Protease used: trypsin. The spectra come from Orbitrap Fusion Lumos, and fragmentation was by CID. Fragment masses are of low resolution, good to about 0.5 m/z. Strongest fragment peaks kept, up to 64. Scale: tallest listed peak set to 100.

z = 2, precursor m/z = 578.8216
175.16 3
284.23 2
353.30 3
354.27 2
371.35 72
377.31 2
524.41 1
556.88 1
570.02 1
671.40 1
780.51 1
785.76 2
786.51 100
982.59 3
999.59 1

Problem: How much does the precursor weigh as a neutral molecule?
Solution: Neutral mass = 2 × (m/z − 1.00728) = 1155.629 Da.

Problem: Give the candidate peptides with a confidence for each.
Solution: [TMT6plex]-FFFDPVR
Confidence in the match: confident

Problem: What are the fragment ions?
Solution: 175.16 is y1, 353.30 is y3-H2O, 371.35 is y3, 377.31 is b1, 524.41 is b2, 780.51 is y6, 786.51 is b4, 982.59 is b6

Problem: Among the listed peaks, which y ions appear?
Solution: y1, y3 and y6.

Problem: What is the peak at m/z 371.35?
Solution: The ion y3 accounts for m/z 371.35: the last 3 residues (PVR), charge 1+.

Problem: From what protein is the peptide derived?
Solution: Lymphoid-specific helicase (HELLS, Q9NRZ9), residues 197 to 203.

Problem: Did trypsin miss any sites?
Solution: No site was missed.